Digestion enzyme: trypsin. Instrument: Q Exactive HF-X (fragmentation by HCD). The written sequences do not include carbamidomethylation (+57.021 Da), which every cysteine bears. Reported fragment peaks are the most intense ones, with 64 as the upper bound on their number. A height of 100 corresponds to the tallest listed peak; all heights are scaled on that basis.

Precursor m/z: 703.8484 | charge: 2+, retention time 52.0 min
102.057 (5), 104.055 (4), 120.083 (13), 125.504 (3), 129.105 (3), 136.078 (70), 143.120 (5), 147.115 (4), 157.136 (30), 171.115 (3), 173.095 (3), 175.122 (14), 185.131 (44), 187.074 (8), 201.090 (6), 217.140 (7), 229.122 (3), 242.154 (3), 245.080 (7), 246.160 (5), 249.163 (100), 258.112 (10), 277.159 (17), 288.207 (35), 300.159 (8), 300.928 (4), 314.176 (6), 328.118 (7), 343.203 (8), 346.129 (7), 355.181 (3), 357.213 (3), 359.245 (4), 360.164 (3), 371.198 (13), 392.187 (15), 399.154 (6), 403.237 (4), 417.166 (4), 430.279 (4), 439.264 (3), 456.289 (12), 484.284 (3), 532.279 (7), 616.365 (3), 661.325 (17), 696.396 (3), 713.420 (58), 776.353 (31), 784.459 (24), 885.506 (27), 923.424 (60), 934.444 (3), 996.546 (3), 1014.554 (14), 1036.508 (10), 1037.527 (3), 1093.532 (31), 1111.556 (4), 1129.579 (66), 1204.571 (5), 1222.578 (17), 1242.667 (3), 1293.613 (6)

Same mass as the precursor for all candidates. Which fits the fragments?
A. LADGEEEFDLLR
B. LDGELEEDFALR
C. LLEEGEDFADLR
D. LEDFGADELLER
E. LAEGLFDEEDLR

E. The counts of b and y ions that match are 6 for A, 5 for B, 4 for C, 2 for D and 15 for E.

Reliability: 90%
Fragment ions: 102.057 (immonium E) | 120.083 (immonium F) | 157.136 (a2) | 175.122 (y1) | 185.131 (b2) | 258.112 (internal AEG) | 288.207 (y2) | 300.159 (internal EGL) | 314.176 (b3) | 343.203 (a4) | 371.198 (b4) | 403.237 (y3) | 456.289 (a5) | 484.284 (b5) | 532.279 (y4) | 661.325 (y5) | 776.353 (y6) | 923.424 (y7) | 1036.508 (y8) | 1093.532 (y9) | 1204.571 (y10-H2O) | 1222.578 (y10) | 1293.613 (y11)
Looks chimeric with: YIDETAPWALAR, charge 2, m/z 703.37; its peaks: 246.160 (y2) | 277.159 (b2) | 359.245 (y3) | 392.187 (b3) | 616.365 (y5) | 713.420 (y6) | 784.459 (y7) | 885.506 (y8) | 1014.554 (y9) | 1129.579 (y10) | 1242.667 (y11)